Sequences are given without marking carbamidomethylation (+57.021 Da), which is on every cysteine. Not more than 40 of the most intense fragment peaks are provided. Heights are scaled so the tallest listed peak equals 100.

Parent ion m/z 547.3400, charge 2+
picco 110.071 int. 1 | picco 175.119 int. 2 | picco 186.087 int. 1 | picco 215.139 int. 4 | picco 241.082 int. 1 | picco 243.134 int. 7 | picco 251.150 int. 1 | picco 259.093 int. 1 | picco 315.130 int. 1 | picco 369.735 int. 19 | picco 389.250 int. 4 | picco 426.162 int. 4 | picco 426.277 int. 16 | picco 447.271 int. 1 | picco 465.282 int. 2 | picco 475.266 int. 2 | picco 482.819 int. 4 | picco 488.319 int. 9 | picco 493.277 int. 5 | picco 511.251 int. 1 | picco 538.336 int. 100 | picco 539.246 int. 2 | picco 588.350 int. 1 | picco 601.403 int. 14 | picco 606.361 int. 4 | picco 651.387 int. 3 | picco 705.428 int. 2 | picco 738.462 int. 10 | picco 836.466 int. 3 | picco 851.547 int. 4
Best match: ELLHLVTLR
How sure: secure
Other contenders: none
Elemental formula: C50H88N14O13; Error: -0.1 ppm; Intensity explained: 92%; Bonds covered: 7 of 8
Assigned peaks: 538.336: parent-H2O²⁺, 369.735: y6²⁺, 426.277: y7²⁺, 601.403: y5, 738.462: y6, 488.319: y4, 243.134: b2, 493.277: b4, 389.250: y3, 606.361: b5, 482.819: y8²⁺, 851.547: y7, 215.139: a2, 475.266: b4-H2O, 175.119: y1, 705.428: b6, 465.282: a4, 110.071: imm H, 251.150: internal LH, 588.350: b5-H2O

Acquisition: Conditions of this sample: run type: standard. Fragmentation used: HCD. The peptides are synthetic standards.